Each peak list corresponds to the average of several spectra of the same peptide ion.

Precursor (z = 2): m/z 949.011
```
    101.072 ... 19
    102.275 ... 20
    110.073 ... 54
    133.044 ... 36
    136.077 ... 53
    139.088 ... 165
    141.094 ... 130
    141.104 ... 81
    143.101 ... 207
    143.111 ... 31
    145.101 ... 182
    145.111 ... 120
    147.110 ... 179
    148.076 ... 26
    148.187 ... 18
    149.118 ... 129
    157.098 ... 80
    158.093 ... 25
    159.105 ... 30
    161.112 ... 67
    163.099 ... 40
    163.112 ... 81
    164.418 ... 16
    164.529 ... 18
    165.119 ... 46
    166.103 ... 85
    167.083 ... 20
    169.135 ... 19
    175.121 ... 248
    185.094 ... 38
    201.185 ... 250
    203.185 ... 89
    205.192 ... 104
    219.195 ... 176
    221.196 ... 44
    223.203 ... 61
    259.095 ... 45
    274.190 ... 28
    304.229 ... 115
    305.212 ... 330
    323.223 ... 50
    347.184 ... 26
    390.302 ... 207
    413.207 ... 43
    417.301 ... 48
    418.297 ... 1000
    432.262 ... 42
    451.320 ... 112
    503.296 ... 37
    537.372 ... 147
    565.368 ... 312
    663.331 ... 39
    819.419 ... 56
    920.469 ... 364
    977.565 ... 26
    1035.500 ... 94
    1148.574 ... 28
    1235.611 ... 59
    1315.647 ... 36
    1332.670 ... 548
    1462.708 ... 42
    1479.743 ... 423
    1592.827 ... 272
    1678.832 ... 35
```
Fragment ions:
- 175.121: y(1) +R
- 274.190: y(2) +V
- 432.262: y(4) +AS
- 503.296: y(5) +A
- 663.331: y(6) +C(cam)
- 819.419: y(8) +GV
- 920.469: y(9) +T
- 1035.500: y(10) +D
- 1148.574: y(11) +I
- 1235.611: y(12) +S
- 1332.670: y(13) +P
- 1479.743: y(14) +F
- 418.297: b(1) +(itraq8)-I
- 565.368: b(2) +F
- 977.565: b(6)
- 158.093: y(1)-NH3
- 1315.647: y(13)-NH3
- 1462.708: y(14)-NH3
- 390.302: a(1)
- 537.372: a(2)
- 157.098: internal-GV
- 167.083: internal-PS-H2O
- 185.094: internal-PS
- 413.207: internal-PSID
- 133.044: Imm-C(cam)
- 305.212: whole tag
Match: (itraq8)-IFPSIDTGVC(cam)AASVR (prob. 0.99)
Elemental formula: C76[13C]7H137N22[15N]O25S | Monoisotopic mass: 1896.0082 Da | Explained intensity: 57% | Source protein: Thiol peroxidase (tpx, P0A862) | Residues: 52-66 | Order not fixed by the main ion series: G8-V9, A12-S13

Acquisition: Source species: Escherichia coli. Fragmentation was done with HCD.